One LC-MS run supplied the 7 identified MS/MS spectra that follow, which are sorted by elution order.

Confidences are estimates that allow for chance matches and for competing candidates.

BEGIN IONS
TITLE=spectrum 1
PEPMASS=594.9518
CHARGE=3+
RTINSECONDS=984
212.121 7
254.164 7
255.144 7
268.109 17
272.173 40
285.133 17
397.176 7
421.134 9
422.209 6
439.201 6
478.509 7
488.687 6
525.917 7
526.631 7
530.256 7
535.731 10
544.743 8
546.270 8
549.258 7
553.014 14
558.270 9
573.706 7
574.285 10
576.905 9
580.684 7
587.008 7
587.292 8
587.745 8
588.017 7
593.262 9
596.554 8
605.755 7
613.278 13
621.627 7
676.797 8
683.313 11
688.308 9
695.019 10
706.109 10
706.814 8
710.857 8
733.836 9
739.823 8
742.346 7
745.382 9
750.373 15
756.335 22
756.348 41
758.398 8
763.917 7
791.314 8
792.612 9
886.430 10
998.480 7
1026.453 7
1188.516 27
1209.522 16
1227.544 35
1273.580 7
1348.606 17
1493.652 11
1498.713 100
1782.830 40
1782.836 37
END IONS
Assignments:
| m/z | ion |
|---|---|
| 272.173 | y2 |
| 886.430 | y7 |
| 1273.580 | y10 |
| 1498.713 | y12 |
| 285.133 | b2 |
| 1026.453 | b8 |
| 756.348 | b12^2+ |
| 255.144 | y2-17 |
| 1493.652 | b12-18 |
| 1782.836 | precursor |
Hits:
  FHPKEEEEQKNDPR, 0.90

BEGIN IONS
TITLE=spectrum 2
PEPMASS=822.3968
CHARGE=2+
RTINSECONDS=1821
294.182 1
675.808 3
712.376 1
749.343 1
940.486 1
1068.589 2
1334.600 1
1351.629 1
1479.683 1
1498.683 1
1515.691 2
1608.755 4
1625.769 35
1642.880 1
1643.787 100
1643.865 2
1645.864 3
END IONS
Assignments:
| m/z | ion |
|---|---|
| 294.182 | y2 |
| 712.376 | y5 |
| 940.486 | y7 |
| 1068.589 | y8 |
| 675.808 | b11^2+ |
| 749.343 | b12^2+ |
| 1498.683 | y12-17 |
| 1479.683 | b12-18 |
| 1643.787 | precursor |
Hits:
  QSMNDKIDRFDFK, 0.90

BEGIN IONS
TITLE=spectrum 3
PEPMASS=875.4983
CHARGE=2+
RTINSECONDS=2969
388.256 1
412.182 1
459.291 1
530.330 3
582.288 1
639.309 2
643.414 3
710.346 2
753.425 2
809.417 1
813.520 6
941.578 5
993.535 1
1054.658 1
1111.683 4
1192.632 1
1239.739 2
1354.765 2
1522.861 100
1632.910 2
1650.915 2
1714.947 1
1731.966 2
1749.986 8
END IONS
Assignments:
| m/z | ion |
|---|---|
| 388.256 | y4 |
| 459.291 | y5 |
| 530.330 | y6 |
| 643.414 | y7 |
| 813.520 | y9 |
| 941.578 | y10 |
| 1054.658 | y11 |
| 1111.683 | y12 |
| 1239.739 | y13 |
| 1354.765 | y14 |
| 1522.861 | y16 |
| 1650.915 | y17 |
| 639.309 | b6 |
| 809.417 | b8 |
| 753.425 | y16-17^2+ |
| 1632.910 | y17-18 |
| 1749.986 | precursor |
| 412.182 | int QPAD |
| 582.288 | int PADQGL |
Hits:
  VQPADQGLQGLIAAGLAK, 0.99

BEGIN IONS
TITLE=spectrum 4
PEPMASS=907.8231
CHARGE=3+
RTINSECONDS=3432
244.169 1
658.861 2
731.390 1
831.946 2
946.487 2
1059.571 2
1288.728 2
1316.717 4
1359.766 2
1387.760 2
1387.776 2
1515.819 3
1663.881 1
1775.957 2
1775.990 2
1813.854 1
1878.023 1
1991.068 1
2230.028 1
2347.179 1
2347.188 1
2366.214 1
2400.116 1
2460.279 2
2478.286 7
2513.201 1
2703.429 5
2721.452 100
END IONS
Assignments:
| m/z | ion |
|---|---|
| 244.169 | y2 |
| 731.390 | y7 |
| 946.487 | y9 |
| 1059.571 | y10 |
| 1316.717 | b11 |
| 658.861 | b11^2+ |
| 1387.760 | b12 |
| 1515.819 | b13 |
| 831.946 | b14^2+ |
| 1775.957 | b15 |
| 1991.068 | b17 |
| 2478.286 | b22 |
| 2347.188 | b21-18 |
| 2460.279 | b22-18 |
| 1288.728 | a11 |
| 1359.766 | a12 |
| 2721.452 | precursor |
Hits:
  IFLRDDDKSLIAQFLTNGTESIPK, 0.90

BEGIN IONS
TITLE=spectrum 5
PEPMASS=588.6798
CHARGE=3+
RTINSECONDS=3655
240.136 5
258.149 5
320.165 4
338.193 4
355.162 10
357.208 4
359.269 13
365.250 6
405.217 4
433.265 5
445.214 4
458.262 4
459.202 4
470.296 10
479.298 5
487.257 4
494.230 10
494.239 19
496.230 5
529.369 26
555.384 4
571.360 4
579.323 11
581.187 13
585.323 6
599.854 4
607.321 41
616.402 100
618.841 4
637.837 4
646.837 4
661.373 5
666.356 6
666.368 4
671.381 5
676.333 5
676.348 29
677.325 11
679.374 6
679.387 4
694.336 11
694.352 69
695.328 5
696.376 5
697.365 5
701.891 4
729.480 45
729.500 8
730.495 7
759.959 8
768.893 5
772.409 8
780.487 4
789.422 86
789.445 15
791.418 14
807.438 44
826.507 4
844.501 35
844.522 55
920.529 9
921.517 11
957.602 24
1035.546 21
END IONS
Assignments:
| m/z | ion |
|---|---|
| 359.269 | y3 |
| 529.369 | y5 |
| 616.402 | y6 |
| 729.480 | y7 |
| 365.250 | y7^2+ |
| 844.522 | y8 |
| 957.602 | y9 |
| 479.298 | y9^2+ |
| 494.239 | b4 |
| 607.321 | b5 |
| 694.352 | b6 |
| 807.438 | b7 |
| 920.529 | b8 |
| 1035.546 | b9 |
| 646.837 | b12^2+ |
| 826.507 | y8-18 |
| 470.296 | y9-18^2+ |
| 759.959 | y14-17^2+ |
| 676.348 | b6-18 |
| 677.325 | b6-17 |
| 789.422 | b7-18 |
| 637.837 | b12-18^2+ |
| 579.323 | a5 |
| 666.356 | a6 |
Hits:
  DIQHISILDLSGIVIK, 0.99

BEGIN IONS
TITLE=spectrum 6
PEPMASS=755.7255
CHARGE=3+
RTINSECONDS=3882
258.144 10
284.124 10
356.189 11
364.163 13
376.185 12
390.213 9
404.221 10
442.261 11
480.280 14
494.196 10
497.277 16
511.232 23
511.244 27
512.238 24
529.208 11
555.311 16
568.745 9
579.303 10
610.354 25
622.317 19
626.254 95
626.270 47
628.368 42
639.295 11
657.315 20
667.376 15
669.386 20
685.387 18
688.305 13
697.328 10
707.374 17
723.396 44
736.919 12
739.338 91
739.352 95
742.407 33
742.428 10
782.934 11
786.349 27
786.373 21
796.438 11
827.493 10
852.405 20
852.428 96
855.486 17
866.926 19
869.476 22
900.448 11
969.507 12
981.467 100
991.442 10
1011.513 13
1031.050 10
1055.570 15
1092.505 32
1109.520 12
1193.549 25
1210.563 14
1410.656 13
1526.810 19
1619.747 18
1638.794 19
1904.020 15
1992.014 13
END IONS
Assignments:
| m/z | ion |
|---|---|
| 364.163 | y3 |
| 511.232 | y4 |
| 626.254 | y5 |
| 739.338 | y6 |
| 852.428 | y7 |
| 981.467 | y8 |
| 1109.520 | y9 |
| 1210.563 | y10 |
| 1410.656 | y12 |
| 258.144 | b3 |
| 628.368 | b7 |
| 685.387 | b8 |
| 742.407 | b9 |
| 855.486 | b10 |
| 1055.570 | b12 |
| 1526.810 | b16 |
| 1092.505 | y9-17 |
| 1193.549 | y10-17 |
| 697.328 | y12-17^2+ |
| 1619.747 | y15-18 |
| 866.926 | y16-18^2+ |
| 497.277 | b6-18 |
| 610.354 | b7-18 |
| 667.376 | b8-18 |
| 827.493 | a10 |
| 376.185 | int LDF |
Hits:
  SVAGSLIGGIAETQELLDFC(cam)GK, 0.99

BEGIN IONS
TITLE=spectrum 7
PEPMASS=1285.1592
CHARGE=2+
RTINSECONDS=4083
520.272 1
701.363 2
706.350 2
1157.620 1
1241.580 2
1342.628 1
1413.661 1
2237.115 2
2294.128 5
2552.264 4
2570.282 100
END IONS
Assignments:
| m/z | ion |
|---|---|
| 520.272 | y5 |
| 706.350 | y6 |
| 1241.580 | y11 |
| 1342.628 | y12 |
| 1413.661 | y13 |
| 701.363 | b7 |
Hits:
  YLGPNGVLQTLATGSYDIWANTSK, 0.90

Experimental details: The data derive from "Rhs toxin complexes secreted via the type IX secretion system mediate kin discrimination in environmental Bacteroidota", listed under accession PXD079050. Organism(s): Chryseobacterium nematophagum. Sample conditions: material: culture supernatant (secreted proteins); genotype: wild type; time: overnight culture; extract: TCA precipitation. Cleavage enzyme: trypsin. Analysis was carried out on timsTOF HT.